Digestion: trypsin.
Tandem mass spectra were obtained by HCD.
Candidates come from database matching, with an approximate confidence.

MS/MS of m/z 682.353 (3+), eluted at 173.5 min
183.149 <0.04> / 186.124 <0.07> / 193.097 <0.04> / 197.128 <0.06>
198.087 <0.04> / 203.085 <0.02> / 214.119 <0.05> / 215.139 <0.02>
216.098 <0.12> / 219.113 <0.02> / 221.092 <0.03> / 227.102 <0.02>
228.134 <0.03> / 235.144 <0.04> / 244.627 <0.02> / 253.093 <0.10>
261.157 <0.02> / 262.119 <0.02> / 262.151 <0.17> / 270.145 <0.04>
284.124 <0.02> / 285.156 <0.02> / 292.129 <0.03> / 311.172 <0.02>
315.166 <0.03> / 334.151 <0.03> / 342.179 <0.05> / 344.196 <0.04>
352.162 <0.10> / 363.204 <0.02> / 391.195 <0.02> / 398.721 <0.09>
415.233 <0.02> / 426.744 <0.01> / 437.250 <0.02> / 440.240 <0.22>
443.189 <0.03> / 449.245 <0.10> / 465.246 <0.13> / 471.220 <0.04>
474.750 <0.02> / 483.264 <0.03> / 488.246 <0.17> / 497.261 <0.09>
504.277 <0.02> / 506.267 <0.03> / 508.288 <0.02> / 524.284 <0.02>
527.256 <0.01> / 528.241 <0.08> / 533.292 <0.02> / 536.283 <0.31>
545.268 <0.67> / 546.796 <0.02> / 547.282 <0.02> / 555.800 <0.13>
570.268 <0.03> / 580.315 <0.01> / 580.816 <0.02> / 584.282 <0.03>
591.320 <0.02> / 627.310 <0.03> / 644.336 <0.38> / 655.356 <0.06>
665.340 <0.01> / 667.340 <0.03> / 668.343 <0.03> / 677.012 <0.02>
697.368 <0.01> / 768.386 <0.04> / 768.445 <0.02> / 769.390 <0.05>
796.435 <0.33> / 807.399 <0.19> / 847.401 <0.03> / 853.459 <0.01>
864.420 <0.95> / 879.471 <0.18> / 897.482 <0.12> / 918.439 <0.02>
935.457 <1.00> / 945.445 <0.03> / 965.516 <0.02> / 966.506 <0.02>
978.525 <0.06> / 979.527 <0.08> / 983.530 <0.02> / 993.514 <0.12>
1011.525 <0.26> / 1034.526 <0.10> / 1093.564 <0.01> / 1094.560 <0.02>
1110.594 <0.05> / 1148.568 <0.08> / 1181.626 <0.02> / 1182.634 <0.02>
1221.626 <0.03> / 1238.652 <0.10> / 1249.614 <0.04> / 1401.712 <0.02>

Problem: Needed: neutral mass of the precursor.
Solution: By the relation M = (m/z − 1.00728) × 3, M is 2044.037 Da.

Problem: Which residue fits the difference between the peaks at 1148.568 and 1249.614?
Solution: Between the peaks lies a gap of 101.046, matching threonine (T), for which the residue mass is 101.048.

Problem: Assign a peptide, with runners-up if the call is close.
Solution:
- HDVIAFLTNVAGYVGPESR: 99%

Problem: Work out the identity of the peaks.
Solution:
186.124: int(NV-CO)
193.097: int(GY-CO)
197.128: int(LT-H2O)
198.087: int(TN-H2O)
214.119: int(NV)
215.139: int(LT)
216.098: int(TN)
219.113: int(AF)
221.092: int(GY)
227.102: int(PE)
228.134: int(VAG)
244.627: y4 2+
253.093: b2
261.157: int(FL)
262.151: y2
284.124: int(GPE)
285.156: int(NVA)
292.129: int(AGY)
315.166: int(TNV)
334.151: b3-H2O
342.179: b6 2+
352.162: b3
391.195: y3
398.721: b7 2+
437.250: a4
440.240: b8-H2O 2+
449.245: b8 2+
465.246: b4
471.220: y4-NH3
488.246: y4
497.261: b9-H2O 2+
506.267: b9 2+
508.288: a5
527.256: y5-H2O
528.241: y5-NH3
536.283: b5
545.268: y5
546.796: b10-H2O 2+
547.282: b10-NH3 2+
555.800: b10 2+
591.320: b11 2+
627.310: y6-NH3
644.336: y6
665.340: b6-H2O
796.435: b7
807.399: y7
847.401: y8-NH3
864.420: y8
879.471: b8-H2O
897.482: b8
918.439: y9-NH3
935.457: y9
983.530: a9
993.514: b9-H2O
1011.525: b9
1034.526: y10
1093.564: b10-NH3
1094.560: b10-NH3 13C
1110.594: b10
1148.568: y11
1181.626: b11
1182.634: b11 13C
1221.626: b12-NH3
1238.652: b12
1249.614: y12
1401.712: b13